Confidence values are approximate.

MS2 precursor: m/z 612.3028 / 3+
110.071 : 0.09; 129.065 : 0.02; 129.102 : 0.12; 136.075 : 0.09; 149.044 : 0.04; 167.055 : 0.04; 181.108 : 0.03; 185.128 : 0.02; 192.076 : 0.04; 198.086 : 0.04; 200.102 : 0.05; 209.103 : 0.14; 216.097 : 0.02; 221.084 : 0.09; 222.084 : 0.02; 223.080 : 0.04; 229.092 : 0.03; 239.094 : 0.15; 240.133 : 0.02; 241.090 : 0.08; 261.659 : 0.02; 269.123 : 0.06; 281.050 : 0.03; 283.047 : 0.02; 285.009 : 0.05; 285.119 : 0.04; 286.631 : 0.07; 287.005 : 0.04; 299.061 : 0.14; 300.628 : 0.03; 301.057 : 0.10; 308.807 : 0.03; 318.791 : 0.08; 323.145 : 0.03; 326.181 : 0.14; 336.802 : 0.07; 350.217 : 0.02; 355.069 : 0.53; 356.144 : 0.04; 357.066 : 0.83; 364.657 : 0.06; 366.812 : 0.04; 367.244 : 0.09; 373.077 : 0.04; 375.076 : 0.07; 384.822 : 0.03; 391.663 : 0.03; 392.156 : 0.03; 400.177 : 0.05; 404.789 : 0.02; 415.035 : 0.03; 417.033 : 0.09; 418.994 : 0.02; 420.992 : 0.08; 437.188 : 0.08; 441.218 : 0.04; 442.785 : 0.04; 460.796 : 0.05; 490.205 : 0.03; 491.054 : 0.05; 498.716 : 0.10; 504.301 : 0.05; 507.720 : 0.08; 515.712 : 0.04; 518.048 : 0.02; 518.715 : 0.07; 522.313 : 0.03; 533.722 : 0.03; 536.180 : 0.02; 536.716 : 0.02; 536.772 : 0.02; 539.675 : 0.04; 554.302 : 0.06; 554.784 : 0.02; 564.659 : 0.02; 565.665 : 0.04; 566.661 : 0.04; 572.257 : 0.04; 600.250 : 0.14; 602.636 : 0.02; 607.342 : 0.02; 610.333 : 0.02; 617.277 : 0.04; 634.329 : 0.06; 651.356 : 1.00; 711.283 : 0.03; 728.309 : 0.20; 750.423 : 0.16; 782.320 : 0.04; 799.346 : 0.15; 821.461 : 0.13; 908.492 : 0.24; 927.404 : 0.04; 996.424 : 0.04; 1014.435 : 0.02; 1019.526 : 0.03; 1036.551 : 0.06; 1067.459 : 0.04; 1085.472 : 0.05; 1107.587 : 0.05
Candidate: AHNNYQAQSAVPLRHE [0.99]
Monoisotopic mass: 1833.8870 Da | Error: -0.3 ppm | Share of listed intensity explained: 51% | Bonds covered: 13 of 15 | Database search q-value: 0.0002 | Protein: Alkaline phosphatase, tissue-nonspecific isozyme (ALPL, P05186) | Location: 437-452 | Protein's organism: Homo sapiens | Measured neutral mass: 1833.887 Da
Peaks accounted for: 110.071 [H immonium], 136.075 [Y immonium], 181.108 [a2], 198.086 [internal QS-H2O], 200.102 [internal QA], 209.103 [b2], 216.097 [internal QS], 229.092 [internal NN], 285.119 [y2], 300.628 [b5(2+)], 323.145 [b3], 326.181 [y5(2+)], 356.144 [b6-NH3(2+)], 364.657 [b6(2+)], 367.244 [internal PLR], 391.663 [b7-NH3(2+)], 392.156 [internal NNY], 400.177 [b7(2+)], 437.188 [b4], 441.218 [y3], 498.716 [b9-H2O(2+)], 504.301 [internal PLRH], 507.720 [b9(2+)], 554.302 [y4], 572.257 [a5], 600.250 [b5], 634.329 [y5-NH3], 651.356 [y5], 711.283 [b6-NH3], 728.309 [b6], 750.423 [y6], 782.320 [b7-NH3], 799.346 [b7], 821.461 [y7], 908.492 [y8], 927.404 [b8], 996.424 [b9-H2O], 1014.435 [b9], 1019.526 [y9-NH3], 1036.551 [y9], 1067.459 [b10-H2O], 1085.472 [b10], 1107.587 [y10]

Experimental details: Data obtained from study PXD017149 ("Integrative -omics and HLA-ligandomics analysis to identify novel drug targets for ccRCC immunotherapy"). This one is from Homo sapiens. Conditions of this sample: material: tumor tissue; clinical group: clear cell renal cell carcinoma; extract: HLA class II peptides (Tü39 and L243 immunoprecipitation). Take into account that no protease digestion was applied to these peptides. Mass spectrometer: LTQ Orbitrap. Fragmentation method: HCD.